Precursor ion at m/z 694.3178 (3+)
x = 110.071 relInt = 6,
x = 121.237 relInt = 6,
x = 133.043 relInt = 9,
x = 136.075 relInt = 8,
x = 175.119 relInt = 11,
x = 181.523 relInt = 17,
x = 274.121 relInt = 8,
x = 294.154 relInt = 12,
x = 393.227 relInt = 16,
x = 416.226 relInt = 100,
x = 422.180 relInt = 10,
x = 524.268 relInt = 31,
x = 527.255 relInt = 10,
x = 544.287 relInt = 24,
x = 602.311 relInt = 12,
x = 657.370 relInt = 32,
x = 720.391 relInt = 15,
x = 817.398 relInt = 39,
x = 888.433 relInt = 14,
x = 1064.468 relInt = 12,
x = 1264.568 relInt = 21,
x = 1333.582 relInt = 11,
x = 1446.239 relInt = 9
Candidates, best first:
* VGHVMPVNDDEAC[Carbamidomethyl]LQPSGR - probable
PTMs: carbamidomethylation on C13 | Monoisotopic mass: 2079.9466 Da | Protein: Glycosyl transferase (TGME49_318730, A0A125YMZ8) | Location: 544-562 | Order taken from the database: V1-H3, P6-V7, N8-D10, P16-G18
Matched peaks: y4 (416.226), y7 (817.398), y6 (657.370), b5 (524.268), y5 (544.287), b12 (1264.568), b4 (393.227), b7 (720.391), y8 (888.433), b10 (1064.468), b3 (294.154), y1 (175.119), y5-NH3 (527.255), Imm-C(cam) (133.043), internal-C[Carbamidomethyl]L (274.121), Imm-H (110.071)

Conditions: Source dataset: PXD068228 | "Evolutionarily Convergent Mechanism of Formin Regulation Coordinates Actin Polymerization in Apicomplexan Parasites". The sample is from Toxoplasma gondii ME49. Sample details: strain: ME49; extract: in-gel tryptic digest. The protease here was trypsin. The mass spectrometer was Orbitrap Eclipse.